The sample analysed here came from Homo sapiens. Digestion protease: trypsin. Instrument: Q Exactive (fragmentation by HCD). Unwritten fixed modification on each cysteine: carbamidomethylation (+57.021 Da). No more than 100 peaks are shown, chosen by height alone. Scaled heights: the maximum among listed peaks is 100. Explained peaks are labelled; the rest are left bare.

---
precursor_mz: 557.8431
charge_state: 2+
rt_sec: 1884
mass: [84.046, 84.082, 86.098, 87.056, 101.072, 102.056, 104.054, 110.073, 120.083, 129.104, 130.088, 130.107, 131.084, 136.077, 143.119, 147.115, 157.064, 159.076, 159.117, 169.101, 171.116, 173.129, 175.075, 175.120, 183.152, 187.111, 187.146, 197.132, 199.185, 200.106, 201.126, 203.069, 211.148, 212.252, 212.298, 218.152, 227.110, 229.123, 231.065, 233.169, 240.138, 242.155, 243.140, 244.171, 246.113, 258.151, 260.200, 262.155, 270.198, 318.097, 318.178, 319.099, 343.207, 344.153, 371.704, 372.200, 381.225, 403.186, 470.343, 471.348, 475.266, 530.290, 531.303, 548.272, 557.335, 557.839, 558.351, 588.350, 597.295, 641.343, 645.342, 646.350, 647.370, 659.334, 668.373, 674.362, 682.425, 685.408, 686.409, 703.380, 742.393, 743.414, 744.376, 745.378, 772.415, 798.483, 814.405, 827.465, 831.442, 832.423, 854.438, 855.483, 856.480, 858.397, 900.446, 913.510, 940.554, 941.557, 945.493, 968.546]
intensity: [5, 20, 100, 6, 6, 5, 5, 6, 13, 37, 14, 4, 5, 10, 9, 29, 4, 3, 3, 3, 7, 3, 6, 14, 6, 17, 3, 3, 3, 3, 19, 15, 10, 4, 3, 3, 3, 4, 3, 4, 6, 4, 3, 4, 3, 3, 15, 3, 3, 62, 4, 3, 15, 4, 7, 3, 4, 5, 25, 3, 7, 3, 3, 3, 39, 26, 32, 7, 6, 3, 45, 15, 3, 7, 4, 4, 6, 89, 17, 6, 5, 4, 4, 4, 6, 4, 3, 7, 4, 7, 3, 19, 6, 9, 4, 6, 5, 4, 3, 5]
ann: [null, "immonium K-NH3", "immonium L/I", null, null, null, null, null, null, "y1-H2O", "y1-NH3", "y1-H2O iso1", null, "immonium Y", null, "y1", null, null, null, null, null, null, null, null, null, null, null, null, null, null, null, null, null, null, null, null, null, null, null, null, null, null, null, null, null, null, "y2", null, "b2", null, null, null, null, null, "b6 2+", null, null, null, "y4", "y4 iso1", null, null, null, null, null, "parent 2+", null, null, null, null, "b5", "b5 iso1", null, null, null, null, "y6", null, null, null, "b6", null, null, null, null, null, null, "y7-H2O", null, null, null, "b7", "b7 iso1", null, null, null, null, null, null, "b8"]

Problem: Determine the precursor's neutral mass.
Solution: A neutral mass of 1113.672 Da follows from (m/z − 1.00728) × 2.

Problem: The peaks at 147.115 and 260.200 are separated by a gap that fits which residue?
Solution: The peaks are 113.085 apart, matching leucine or isoleucine (L/I) with residue mass 113.084.

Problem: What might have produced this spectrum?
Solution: IRYPDPLIK (probable)

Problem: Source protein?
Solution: Small ribosomal subunit protein eS4, X isoform (RPS4X, P62701), residues 147 to 155 (not unique: other genes encoding it, 1).